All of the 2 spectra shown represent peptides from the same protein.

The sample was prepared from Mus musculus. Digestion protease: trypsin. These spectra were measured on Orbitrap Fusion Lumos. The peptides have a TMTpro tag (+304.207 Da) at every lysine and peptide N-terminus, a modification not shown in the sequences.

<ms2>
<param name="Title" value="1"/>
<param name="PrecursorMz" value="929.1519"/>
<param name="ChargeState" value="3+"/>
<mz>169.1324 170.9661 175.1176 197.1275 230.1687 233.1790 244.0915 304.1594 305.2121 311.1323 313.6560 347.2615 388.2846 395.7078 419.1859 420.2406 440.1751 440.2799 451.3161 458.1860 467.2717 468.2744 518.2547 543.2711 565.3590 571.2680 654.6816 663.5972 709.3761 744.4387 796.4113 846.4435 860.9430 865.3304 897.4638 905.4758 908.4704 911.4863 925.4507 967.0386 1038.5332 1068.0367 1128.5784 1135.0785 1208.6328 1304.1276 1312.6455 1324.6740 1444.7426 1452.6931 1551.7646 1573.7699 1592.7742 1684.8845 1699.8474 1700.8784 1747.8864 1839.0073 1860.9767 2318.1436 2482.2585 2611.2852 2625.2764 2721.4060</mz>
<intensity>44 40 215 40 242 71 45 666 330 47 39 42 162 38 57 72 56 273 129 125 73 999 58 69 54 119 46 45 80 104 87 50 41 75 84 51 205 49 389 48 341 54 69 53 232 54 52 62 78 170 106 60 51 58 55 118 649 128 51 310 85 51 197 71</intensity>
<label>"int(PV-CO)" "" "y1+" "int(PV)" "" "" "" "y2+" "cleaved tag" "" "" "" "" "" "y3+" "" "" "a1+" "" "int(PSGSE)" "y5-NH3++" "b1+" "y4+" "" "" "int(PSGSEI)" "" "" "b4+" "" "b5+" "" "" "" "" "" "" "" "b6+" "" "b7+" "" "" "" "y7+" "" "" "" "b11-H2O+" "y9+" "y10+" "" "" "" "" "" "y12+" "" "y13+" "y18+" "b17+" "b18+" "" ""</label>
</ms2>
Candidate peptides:
1. YPSGSEIPVVEDEEKVDER (0.99)

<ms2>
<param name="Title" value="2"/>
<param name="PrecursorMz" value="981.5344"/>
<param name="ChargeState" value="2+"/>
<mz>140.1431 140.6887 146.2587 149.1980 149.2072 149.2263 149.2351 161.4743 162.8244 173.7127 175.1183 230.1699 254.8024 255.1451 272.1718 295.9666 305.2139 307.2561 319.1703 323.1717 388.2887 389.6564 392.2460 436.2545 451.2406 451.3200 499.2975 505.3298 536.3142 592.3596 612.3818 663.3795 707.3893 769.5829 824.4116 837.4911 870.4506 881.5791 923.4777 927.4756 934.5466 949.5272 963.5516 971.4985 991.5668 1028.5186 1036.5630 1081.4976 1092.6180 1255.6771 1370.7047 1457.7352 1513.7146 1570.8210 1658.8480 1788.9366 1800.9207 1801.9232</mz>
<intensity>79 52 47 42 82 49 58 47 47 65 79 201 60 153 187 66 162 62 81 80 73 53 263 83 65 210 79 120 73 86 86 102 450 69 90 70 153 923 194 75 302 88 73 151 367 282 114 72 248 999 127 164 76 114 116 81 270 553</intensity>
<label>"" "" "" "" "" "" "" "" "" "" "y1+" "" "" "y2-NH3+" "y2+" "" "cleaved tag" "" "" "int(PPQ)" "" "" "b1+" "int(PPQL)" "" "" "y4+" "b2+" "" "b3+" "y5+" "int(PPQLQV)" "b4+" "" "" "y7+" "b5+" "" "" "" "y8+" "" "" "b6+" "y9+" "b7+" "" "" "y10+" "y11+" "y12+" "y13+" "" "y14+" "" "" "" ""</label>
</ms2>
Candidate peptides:
1. SLSDYTGPPQLQVPR (0.99)

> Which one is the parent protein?
Supervillin (Svil, Q8K4L3).